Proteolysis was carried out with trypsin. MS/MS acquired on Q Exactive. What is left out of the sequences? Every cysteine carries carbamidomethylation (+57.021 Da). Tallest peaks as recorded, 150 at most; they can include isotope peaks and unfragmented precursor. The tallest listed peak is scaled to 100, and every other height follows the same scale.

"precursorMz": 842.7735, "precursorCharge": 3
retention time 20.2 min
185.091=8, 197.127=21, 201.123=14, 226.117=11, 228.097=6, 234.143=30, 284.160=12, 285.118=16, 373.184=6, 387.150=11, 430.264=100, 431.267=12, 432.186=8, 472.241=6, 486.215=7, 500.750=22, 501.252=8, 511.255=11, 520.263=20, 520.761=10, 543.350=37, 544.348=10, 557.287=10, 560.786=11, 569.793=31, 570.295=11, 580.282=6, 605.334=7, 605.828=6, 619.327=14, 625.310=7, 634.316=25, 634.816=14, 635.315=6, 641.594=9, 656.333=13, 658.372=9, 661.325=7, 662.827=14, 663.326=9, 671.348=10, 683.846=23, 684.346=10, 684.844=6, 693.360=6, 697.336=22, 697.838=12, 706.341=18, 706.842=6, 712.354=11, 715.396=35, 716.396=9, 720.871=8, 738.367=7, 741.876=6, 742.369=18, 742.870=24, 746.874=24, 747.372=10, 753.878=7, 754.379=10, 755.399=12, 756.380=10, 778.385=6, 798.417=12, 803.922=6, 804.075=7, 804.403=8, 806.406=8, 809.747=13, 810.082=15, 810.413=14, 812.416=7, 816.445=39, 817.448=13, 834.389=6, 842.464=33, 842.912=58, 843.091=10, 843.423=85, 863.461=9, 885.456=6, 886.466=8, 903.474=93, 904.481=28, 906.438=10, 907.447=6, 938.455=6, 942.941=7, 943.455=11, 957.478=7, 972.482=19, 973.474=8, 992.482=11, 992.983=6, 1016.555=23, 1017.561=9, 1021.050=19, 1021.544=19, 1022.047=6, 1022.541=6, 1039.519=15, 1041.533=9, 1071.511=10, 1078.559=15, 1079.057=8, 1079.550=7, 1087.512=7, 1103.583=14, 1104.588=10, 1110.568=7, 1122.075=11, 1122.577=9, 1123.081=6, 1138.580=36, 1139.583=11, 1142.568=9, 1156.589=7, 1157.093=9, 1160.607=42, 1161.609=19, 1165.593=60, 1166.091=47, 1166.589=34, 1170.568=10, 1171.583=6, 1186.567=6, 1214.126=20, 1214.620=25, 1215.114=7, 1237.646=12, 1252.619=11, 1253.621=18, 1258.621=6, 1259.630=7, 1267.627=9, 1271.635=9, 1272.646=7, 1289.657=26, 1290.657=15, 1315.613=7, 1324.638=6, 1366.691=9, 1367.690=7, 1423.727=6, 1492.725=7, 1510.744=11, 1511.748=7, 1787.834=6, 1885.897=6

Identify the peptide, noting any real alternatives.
{"VPSSDLRPGGATVEGSLSTGDLPVSK": "99%"}

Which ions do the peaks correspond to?
internal PS = 185.091, b2 = 197.127, internal TV = 201.123, y2 = 234.143, b3 = 284.160, internal PSSD = 387.150, y4 = 430.264, y4 13C = 431.267, b5 = 486.215, y5 = 543.350, b12-H2O^2+ = 560.786, b12^2+ = 569.793, b12^2+ 13C = 570.295, b13^2+ = 619.327, internal PSSDLR = 656.333, y6 = 658.372, b14^2+ = 683.846, b14^2+ 13C = 684.346, b14^2+ 13C2 = 684.844, b15^2+ = 712.354, y7 = 715.396, y7 13C = 716.396, b7-NH3 = 738.367, b16-H2O^2+ = 746.874, b16-H2O^2+ 13C = 747.372, b7 = 755.399, y25^3+ = 809.747, y25^3+ 13C = 810.082, y25^3+ 13C2 = 810.413, b17^2+ = 812.416, y8 = 816.445, y8 13C = 817.448, y9-H2O = 885.456, y19^2+ = 886.466, y9 = 903.474, y9 13C = 904.481, b21^2+ = 992.482, b21^2+ 13C = 992.983, y10 = 1016.555, y10 13C = 1017.561, y21^2+ = 1021.050, y21^2+ 13C = 1021.544, y21^2+ 13C2 = 1022.047, y21^2+ 13C3 = 1022.541, y22^2+ = 1078.559, y22^2+ 13C = 1079.057, y22^2+ 13C2 = 1079.550, y11 = 1103.583, y11 13C = 1104.588, y23^2+ = 1122.075, y23^2+ 13C = 1122.577, y23^2+ 13C2 = 1123.081, b12 = 1138.580, b12 13C = 1139.583, y24-H2O^2+ = 1156.589, y24-H2O^2+ 13C = 1157.093, y12 = 1160.607, y12 13C = 1161.609, y24^2+ = 1165.593, y24^2+ 13C = 1166.091, y24^2+ 13C2 = 1166.589, y25^2+ = 1214.126, y25^2+ 13C = 1214.620, y25^2+ 13C2 = 1215.114, b13 = 1237.646, y13-H2O = 1271.635, y13-H2O 13C = 1272.646, y13 = 1289.657, y13 13C = 1290.657, b14 = 1366.691, b14 13C = 1367.690, b15 = 1423.727, b16-H2O = 1492.725, b16 = 1510.744, b16 13C = 1511.748